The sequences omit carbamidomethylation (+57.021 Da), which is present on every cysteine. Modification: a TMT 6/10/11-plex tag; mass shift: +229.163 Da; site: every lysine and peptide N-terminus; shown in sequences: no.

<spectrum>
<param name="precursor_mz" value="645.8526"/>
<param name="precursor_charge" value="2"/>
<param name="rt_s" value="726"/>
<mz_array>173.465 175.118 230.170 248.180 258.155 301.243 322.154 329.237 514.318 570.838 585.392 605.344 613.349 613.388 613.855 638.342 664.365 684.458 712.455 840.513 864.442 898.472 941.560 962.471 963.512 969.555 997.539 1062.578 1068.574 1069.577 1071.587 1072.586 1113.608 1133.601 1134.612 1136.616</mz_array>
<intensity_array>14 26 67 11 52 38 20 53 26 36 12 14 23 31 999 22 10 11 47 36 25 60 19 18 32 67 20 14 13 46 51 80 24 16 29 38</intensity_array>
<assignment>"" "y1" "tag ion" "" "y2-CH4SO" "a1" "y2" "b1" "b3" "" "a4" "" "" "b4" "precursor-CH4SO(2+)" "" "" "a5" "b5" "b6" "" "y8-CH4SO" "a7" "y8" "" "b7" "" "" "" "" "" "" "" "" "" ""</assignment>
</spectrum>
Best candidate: VGQVVQEM(+15.99)R
ID confidence: secure
Mods: oxidation on M8 | Chemical formula: C51[13C]4H96N15[15N]O17S | Precursor error: -4.5 ppm | Share of listed intensity explained: 75% | Bonds covered: 7 of 8 | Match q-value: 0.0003

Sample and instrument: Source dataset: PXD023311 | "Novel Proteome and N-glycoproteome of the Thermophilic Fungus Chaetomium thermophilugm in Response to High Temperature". Species sampled: Thermochaetoides thermophila. Enzymatic digestion was performed using trypsin. Fragmentation was carried out by HCD, with Q Exactive Plus as the instrument.